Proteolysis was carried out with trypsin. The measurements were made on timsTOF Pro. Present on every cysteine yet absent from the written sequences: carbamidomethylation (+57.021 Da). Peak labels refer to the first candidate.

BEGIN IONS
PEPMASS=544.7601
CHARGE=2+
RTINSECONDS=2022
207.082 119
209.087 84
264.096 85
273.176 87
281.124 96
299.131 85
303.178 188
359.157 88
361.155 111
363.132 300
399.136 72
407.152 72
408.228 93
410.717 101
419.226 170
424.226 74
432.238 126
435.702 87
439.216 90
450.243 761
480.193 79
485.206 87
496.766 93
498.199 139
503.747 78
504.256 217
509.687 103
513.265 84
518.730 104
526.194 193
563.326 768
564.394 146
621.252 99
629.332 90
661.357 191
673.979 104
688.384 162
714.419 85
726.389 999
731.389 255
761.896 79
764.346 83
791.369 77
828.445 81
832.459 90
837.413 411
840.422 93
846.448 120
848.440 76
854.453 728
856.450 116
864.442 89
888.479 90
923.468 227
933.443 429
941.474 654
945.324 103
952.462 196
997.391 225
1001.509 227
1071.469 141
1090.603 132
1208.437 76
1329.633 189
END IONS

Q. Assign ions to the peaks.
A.
726.389  y(6)
563.326  y(5)
450.243  y(4)
854.453  y(7)
941.474  y(8)
837.413  y(7)-NH3
363.132  b(3)
923.468  y(8)-H2O
526.194  b(4)
303.178  y(3)
498.199  a(4)
207.082  a(2)
299.131  b(3)-CH4SO

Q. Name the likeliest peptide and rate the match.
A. M[+15.9949]SQYIFGAR (prob. 0.99)

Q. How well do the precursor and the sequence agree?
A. Calculated m/z 544.7633 implies an error of -5.9 ppm.

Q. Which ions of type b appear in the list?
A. b3 and b4.